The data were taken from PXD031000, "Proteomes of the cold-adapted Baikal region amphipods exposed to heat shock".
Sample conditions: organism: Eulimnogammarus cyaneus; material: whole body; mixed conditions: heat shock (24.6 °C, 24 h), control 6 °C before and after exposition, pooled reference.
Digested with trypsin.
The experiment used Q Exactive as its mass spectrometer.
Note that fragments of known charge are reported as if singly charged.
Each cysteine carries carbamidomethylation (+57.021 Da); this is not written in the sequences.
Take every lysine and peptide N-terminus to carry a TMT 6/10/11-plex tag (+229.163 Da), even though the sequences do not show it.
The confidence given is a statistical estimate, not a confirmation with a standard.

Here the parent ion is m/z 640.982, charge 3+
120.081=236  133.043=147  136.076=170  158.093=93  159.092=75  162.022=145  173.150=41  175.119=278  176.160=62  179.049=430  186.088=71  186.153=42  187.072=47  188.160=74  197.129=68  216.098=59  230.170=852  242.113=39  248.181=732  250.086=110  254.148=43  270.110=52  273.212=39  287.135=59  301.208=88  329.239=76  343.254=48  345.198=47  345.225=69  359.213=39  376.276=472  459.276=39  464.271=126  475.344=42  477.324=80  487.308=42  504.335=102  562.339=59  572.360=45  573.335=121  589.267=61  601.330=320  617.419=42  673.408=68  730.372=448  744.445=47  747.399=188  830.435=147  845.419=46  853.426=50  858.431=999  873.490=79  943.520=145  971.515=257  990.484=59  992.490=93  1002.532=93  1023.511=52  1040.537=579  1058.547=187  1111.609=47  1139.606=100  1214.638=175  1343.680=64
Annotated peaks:
mz,ion
133.043,imm. C(cam)
136.076,imm. Y
158.093,NA-28 internal
179.049,y1
186.088,NA internal
187.072,GE internal
216.098,TN internal
230.170,tag ion
250.086,y2
273.212,a1
287.135,TNA internal
301.208,b1
464.271,b2
573.335,a3
601.330,b3
730.372,b4
830.435,a5
858.431,b5
943.520,a6
971.515,b6
1040.537,b7-18
1058.547,b7
1139.606,b8-18
1214.638,b9
1343.680,b10
Possible sequences:
  AYHEQISVGEITNAC (confident, 99%)
PTMs: only the fixed ones | Share of listed intensity explained: 59% | Neutral mass: 1919.924 Da | Specificity: one end was not made by the enzyme | Order not fixed by the main ion series: V8-G9, I11-N13